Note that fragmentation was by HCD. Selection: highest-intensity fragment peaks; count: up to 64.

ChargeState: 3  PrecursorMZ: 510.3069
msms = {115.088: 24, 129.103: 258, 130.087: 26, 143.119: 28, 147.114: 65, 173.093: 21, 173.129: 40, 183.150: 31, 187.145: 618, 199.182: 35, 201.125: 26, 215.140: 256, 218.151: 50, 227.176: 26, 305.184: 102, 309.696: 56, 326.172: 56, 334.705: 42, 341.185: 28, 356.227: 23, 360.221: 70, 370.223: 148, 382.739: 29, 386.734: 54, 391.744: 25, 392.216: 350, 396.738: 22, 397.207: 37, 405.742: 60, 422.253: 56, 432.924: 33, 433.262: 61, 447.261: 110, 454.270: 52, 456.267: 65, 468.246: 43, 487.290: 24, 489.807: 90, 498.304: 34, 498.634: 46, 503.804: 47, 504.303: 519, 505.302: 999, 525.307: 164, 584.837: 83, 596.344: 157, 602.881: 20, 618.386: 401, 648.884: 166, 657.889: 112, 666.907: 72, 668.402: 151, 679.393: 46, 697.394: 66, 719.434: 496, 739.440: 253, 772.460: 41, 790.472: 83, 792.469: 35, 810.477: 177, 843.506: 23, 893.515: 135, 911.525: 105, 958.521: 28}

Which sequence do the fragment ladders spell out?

Given a precursor m/z of 510.3069 and a charge of 3+, the neutral mass equals 1527.899 Da.

Starting from water plus a proton (19.018), the y series reads from the C-terminus:
y1 147.114: +128.096 = K
y2 218.151: +71.037 = A
y3 305.184: +87.033 = S
y4 392.216: +87.032 = S
y5 505.302: +113.086 = L/I
y6 618.386: +113.084 = L/I
y7 719.434: +101.048 = T
y8 790.472: +71.038 = A
The gap from the last y ion to the whole peptide (MH+) is 738.43, which corresponds to a stretch of undetermined residues

b series, read from the N-terminus, starting from a proton (1.007):
b2 215.140: +214.133 = a gap consistent with L/I + T
b? 668.402: +453.262 = a stretch of undetermined residues
b? 739.440: +71.038 = A
b? 810.477: +71.037 = A
b? 911.525: +101.048 = T

So far the sequence reads [gap 214.133][gap 453.262]AATLLSSAK, with masses in place of the unread parts. Any L could be I.

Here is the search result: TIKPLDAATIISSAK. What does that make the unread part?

The gap of 214.133 is TI, calculated 214.132.
The gap of 453.262 is KPLD, calculated 453.259.
The whole peptide comes to 1527.887 Da, against 1527.899 measured.

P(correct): 99%
Fragment annotation:
129.10	y1-18
130.09	y1-17
147.11	y1
173.09	int. AT
187.15	a2
199.18	int. II-28
201.13	y2-17
215.14	b2
218.15	y2
227.18	int. II
305.18	y3
309.70	y6(2+)
326.17	int. PLD
334.71	b6(2+)
360.22	y7(2+)
370.22	b7(2+)
386.73	y8-18(2+)
392.22	y4
396.74	b8-18(2+)
405.74	b8(2+)
422.25	y9-18(2+)
447.26	b9-18(2+)
454.27	int. KPLD
456.27	b9(2+)
468.25	int. PLDAA
487.29	y5-18
503.80	b10-18(2+)
504.30	p-18(3+)
505.30	y5
584.84	y12-18(2+)
618.39	y6
648.88	y13-18(2+)
657.89	y13(2+)
668.40	b6
719.43	y7
739.44	b7
772.46	y8-18
790.47	y8
792.47	b8-18
810.48	b8
843.51	y9-18
893.52	b9-18
911.53	b9
958.52	y10-18